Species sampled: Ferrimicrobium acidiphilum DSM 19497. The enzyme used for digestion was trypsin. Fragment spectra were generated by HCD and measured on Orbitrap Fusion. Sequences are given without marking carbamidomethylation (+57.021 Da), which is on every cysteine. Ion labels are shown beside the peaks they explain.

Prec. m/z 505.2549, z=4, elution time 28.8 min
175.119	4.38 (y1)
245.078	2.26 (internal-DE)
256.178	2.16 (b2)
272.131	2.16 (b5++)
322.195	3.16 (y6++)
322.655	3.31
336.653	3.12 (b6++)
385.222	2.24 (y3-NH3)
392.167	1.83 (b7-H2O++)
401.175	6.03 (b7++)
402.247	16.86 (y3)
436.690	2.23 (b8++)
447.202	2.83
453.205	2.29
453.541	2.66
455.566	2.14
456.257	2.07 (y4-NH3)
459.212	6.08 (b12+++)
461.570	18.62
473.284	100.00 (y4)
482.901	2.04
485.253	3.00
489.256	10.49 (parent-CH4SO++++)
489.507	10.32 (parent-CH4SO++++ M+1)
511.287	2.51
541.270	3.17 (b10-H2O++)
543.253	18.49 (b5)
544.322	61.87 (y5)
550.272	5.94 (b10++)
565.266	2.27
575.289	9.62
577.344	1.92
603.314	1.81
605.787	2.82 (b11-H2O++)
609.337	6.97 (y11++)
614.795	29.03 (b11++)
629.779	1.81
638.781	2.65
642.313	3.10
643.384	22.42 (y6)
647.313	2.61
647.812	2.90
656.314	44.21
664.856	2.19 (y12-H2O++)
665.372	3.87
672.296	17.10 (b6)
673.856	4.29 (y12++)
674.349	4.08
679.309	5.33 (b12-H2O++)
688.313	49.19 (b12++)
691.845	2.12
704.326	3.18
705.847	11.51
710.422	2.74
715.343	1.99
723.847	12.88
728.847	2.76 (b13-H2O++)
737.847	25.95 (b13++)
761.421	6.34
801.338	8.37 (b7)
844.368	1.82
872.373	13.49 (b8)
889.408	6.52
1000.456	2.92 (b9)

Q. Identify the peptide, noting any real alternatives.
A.
1. VRDGDEEAKVEM[+15.9949]VAANLR (confidence 99%)

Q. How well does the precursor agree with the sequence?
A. Against the calculated m/z of 505.2547, the error is +0.3 ppm.

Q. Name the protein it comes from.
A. RNA polymerase sigma factor SigA (sigA, A0A0D8FTL8), residues 63 to 80.